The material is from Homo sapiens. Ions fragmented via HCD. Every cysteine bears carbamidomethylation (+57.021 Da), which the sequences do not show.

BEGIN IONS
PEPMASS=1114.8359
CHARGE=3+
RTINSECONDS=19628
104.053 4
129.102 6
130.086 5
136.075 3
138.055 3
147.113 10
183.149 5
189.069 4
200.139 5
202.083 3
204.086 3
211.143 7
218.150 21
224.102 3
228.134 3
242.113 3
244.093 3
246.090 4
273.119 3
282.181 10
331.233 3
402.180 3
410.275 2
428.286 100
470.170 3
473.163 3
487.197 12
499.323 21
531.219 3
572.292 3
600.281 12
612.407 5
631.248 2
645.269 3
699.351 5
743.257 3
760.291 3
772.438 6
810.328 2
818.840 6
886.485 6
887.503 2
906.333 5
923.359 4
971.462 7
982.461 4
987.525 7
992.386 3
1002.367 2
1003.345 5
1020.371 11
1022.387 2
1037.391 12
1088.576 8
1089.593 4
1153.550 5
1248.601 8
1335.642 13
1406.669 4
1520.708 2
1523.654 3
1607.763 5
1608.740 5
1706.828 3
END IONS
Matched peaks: y4+ (428.286) | y2+ (218.150) | y5+ (499.323) | y12+ (1335.642) | int(PGSMN) (487.197) | b9+ (1037.391) | int(PGSMNI) (600.281) | b9-NH3+ (1020.371) | y1+ (147.113) | int(LAP) (282.181) | y10+ (1088.576) | y11+ (1248.601) | int(PL) (211.143) | y9+ (987.525) | y1-H2O+ (129.102) | y7+ (772.438) | y8+ (886.485) | y2-H2O+ (200.139) | int(PL-CO) (183.149) | y22++ (1153.550) | b8-NH3+ (906.333) | y1-NH3+ (130.086) | y15+ (1607.763) | y6+ (612.407) | Imm-M (104.053) | int(MN) (246.090) | b8+ (923.359) | y13+ (1406.669) | b2+ (189.069) | b5+ (531.219) | int(PGS-H2O) (224.102) | int(NE) (244.093) | y16+ (1706.828) | int(SNA) (273.119) | b7+ (760.291) | int(NEND) (473.163) | y3+ (331.233) | Imm-Y (136.075) | int(NI) (228.134) | b4+ (402.180) | b7-NH3+ (743.257) | b6+ (645.269) | int(SN) (202.083) | int(PGS) (242.113) | y4-H2O+ (410.275) | y14+ (1520.708)
Call: MGVNENDYNPGSMNIVSNASCTTNCLAPLAK
Confidence: confident, 99%
Calculated mass: 3341.4785 Da | Intensity explained: 85% | Cleavages seen: 23 of 30 | Protein: Glyceraldehyde-3-phosphate dehydrogenase, testis-specific (GAPDHS, O14556) | Position in protein: 204-234 | Precursor neutral mass: 3341.486 Da | Stretches of unproven order: M1-G2, V3-N4, P10-I15